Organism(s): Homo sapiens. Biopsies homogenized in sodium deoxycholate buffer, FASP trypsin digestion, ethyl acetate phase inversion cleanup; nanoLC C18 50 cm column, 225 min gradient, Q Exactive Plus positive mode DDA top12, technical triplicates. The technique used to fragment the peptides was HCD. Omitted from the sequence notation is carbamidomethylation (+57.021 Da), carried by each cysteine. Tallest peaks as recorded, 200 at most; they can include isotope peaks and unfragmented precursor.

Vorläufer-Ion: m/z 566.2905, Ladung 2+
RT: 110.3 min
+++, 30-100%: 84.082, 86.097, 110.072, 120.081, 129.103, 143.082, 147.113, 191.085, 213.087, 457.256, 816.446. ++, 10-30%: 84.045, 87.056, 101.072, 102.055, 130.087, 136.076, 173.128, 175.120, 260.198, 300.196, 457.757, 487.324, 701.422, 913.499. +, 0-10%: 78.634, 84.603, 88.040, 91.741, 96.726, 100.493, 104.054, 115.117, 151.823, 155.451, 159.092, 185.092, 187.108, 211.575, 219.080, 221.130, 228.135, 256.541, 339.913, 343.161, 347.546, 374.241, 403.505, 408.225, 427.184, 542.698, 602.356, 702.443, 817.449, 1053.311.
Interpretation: SMPDVN(deam)LNLK
Chance of being right: 0.99
Other candidates: none
Elemental formula: C48H82N12O17S; Monoisotopic mass: 1130.5642 Da; Precursor mass error: +2.0 ppm; Intensity explained: 53%; Cleavages seen: 8 of 9; Protein match: Neuroblast differentiation-associated protein AHNAK (AHNAK, Q09666); Location: 2185-2194; Residues whose order the peaks leave open: S1-M2
Ion assignments: y1 at 147.113; y2 at 260.198; y3 at 374.241; y4 at 487.324; y5 at 602.356; y6 at 701.422; y7 at 816.446; y8 at 913.499; y8^2 at 457.256; b2 at 219.080; y1-H2O at 129.103; y1-NH3 at 130.087; a2 at 191.085; internal-N(deam)LN at 343.161; internal-PDVN(deam) at 427.184; imm K-NH3 at 84.082; imm L/I at 86.097; imm N at 87.056; imm D at 88.040; imm M at 104.054; y8^2 13C at 457.757; y7 13C at 817.449